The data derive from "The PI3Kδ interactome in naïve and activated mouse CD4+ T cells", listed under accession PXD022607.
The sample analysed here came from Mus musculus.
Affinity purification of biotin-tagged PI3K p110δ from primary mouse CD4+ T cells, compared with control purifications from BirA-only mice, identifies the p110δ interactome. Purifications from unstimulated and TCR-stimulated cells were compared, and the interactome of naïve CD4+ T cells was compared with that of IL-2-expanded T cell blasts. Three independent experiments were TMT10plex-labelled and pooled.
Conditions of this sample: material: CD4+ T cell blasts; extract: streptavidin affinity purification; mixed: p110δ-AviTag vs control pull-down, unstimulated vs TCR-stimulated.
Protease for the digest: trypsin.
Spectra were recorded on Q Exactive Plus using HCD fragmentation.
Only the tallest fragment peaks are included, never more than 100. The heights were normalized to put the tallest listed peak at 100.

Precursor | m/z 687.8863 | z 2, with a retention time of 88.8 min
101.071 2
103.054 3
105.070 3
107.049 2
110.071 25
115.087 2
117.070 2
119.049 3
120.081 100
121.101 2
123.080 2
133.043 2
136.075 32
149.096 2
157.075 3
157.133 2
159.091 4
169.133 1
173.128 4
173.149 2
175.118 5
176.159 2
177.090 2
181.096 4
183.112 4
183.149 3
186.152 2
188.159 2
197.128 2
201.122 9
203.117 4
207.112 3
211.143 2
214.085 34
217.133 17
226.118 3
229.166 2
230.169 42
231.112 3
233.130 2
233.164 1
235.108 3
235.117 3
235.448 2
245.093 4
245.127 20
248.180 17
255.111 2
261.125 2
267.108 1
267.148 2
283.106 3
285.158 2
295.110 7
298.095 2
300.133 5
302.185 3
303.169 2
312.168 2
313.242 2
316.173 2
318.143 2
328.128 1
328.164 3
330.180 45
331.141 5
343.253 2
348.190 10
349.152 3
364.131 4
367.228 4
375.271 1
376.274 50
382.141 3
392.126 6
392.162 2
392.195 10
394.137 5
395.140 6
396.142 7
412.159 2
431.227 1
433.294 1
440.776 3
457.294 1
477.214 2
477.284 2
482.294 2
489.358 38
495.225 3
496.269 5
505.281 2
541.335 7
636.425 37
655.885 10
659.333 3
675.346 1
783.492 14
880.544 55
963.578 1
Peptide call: LSFM[Oxidation]PFFLK[TMT6plex], 0.99
Modified residues: oxidation on M4 and a TMT 6/10/11-plex tag on K9
Monoisotopic mass: 1373.7620 Da
Cleavages seen: 7 of 8
Order not fixed by the main ion series: L1-S2
Assigned peaks:
376.274	y1
489.358	y2
636.425	y3
783.492	y4
880.544	y5
440.776	y5 2+
201.122	b2
348.190	b3
495.225	b4
963.578	y6-CH4SO
183.112	b2-H2O
330.180	b3-H2O
431.227	b4-CH4SO
477.214	b4-H2O
675.346	b6-CH4SO
173.128	a2
655.885	precursor-CH4SO 2+
207.112	internal-SF-CO
217.133	internal-PF-CO
235.108	internal-SF
245.093	internal-M[Oxidation]P
245.127	internal-PF
295.110	internal-FM[Oxidation]
364.131	internal-SFM[Oxidation]-H2O
382.141	internal-SFM[Oxidation]
392.162	internal-FM[Oxidation]P
392.195	internal-PFF
505.281	internal-PFFL
120.081	immonium F
230.169	cleaved tag